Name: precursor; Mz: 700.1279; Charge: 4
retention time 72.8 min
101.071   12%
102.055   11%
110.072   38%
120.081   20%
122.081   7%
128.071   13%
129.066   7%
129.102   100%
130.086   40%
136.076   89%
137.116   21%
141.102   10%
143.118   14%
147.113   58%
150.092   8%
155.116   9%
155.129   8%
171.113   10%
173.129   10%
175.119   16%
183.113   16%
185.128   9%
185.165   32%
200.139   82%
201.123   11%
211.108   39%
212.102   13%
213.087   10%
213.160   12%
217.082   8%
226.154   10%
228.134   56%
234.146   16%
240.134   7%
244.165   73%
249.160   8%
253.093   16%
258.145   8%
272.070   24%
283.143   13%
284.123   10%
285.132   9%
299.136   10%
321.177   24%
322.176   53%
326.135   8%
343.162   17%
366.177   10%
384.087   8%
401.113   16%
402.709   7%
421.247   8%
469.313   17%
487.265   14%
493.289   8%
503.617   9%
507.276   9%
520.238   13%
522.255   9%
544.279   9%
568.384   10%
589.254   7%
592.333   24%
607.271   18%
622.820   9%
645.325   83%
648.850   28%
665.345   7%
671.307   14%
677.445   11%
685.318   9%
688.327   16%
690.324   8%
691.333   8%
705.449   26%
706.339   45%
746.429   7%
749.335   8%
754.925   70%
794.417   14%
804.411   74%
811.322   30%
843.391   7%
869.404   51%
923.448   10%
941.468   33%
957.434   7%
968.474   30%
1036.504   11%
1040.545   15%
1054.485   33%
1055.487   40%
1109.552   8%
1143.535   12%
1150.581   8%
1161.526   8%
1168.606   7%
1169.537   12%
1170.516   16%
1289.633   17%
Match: [Acetyl]-KESYSVYVYKVLKQVHPDTGISSK, confident
Monoisotopic mass: 2796.4698 Da
Measured neutral mass: 2796.482 Da
Residues whose order the peaks leave open: E2-K10, V11-L12, P17-D18, T19-I21
Fragment matches: {"y1-18": 129.102, "Y immonium": 136.076, "b10^2+": 645.325, "y8": 804.411, "y14^2+": 754.925, "y1": 147.113, "y1-17": 130.086, "H immonium": 110.072, "y9": 941.468, "y12^2+": 648.850, "y6": 592.333, "y3": 321.177, "b10": 1289.633, "int VLKQ": 469.313, "y2": 234.146, "y10": 1040.545, "a1": 143.118, "Q immonium": 101.071, "b9-18": 1143.535, "E immonium": 102.055, "y9-18": 923.448, "b1": 171.113, "y14^3+": 503.617, "y7-17": 690.324, "int GIS": 258.145, "y11-18": 1150.581, "int KQVH": 493.289, "y8^2+": 402.709, "int GIS-18": 240.134, "y11": 1168.606}

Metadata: The sample is from Homo sapiens. Sample details: material: breast tumour tissue (FFPE) spiked with super-SILAC mix. Digested with trypsin. Note that fragmentation was by HCD.